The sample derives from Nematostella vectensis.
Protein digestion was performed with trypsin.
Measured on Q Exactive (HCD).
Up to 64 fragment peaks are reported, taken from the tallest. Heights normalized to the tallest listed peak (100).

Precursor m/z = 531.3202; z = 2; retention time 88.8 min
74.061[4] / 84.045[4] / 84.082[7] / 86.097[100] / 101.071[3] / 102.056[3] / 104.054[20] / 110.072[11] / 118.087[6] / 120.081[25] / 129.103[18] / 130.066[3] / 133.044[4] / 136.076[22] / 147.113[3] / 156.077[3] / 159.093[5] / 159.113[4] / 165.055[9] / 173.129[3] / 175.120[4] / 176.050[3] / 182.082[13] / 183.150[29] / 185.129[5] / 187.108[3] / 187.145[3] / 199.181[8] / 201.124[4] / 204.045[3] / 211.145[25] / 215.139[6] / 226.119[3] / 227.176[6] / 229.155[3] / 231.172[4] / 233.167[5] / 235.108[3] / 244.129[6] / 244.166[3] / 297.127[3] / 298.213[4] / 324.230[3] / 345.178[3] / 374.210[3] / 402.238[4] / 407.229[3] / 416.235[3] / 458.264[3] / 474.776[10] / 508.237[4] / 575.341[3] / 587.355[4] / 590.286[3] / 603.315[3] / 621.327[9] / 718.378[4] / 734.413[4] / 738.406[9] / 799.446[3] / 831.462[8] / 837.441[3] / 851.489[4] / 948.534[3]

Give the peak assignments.
y_1 118.087, y_2 231.172, y_5 575.341, y_6 738.406, y_7 851.489, y_8 948.534, y_8 2+ 474.776, b_2 211.145, b_3 324.230, b_7 831.462, b_7 2+ 416.235, b_7-H2O 2+ 407.229, a_2 183.150, internal DK 244.129, internal TDK 345.178, internal PIY 374.210, internal TDKI 458.264, internal PIYTD 590.286, internal PIYTDK 718.378, imm. T 74.061, imm. K-NH3 84.082, imm. L/I 86.097, imm. Y 136.076

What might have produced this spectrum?
LPIYTDKIV - 0.99

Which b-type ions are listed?
b2, b3 and b7.

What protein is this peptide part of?
Uncharacterized protein (NEMVEDRAFT_v1g93924, A7RUG0), residues 126 to 134 (not unique: other genes encoding it, 1).

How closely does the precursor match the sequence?
The theoretical value, m/z 531.3157, yields a relative error of +8.5 ppm.